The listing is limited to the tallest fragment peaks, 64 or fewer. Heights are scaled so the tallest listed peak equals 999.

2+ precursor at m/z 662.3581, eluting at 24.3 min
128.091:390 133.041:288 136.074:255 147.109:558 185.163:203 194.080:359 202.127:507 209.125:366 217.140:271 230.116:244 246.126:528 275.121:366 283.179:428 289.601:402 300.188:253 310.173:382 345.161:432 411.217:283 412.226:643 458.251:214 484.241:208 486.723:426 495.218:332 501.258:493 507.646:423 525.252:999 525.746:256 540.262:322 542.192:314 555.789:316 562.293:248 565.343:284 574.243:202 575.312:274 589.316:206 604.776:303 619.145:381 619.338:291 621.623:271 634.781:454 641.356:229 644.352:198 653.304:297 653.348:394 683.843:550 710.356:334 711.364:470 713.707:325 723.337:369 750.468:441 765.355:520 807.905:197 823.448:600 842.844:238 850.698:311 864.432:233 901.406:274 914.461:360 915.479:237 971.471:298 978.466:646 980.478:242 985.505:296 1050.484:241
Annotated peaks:
m/z 147.109: y1
m/z 310.173: y2
m/z 411.217: y3
m/z 540.262: y4
m/z 653.348: y5
m/z 710.356: y6
m/z 823.448: y7
m/z 412.226: y7 2+
m/z 562.293: y9 2+
m/z 501.258: b4
m/z 589.316: b10 2+
m/z 484.241: b4-NH3
m/z 136.074: Imm-Y
Best candidate: LSK[+43.0058]ELGIETYK [probable]
PTMs: carbamylation on K3
Error: -4.9 ppm
Bonds covered: 8 of 10
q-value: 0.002
From protein: Amine oxidase [flavin-containing] A (MAOA, P21397)
Protein positions: 80-90
Protein's organism: Homo sapiens
Measured neutral mass: 1322.702 Da
Residues the ladder does not order: L1-S2, K3-E4

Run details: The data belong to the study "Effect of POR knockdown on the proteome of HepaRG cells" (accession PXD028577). Taxon: Homo sapiens. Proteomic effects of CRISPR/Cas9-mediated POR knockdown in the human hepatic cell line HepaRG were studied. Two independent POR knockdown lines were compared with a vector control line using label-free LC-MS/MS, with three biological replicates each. Conditions of this sample: strain: HepaRG; material: differentiated HepaRG cells; genotype: vector control. The protein sample was treated with trypsin for digestion. Data acquired on 6550 iFunnel Q-TOF LC/MS.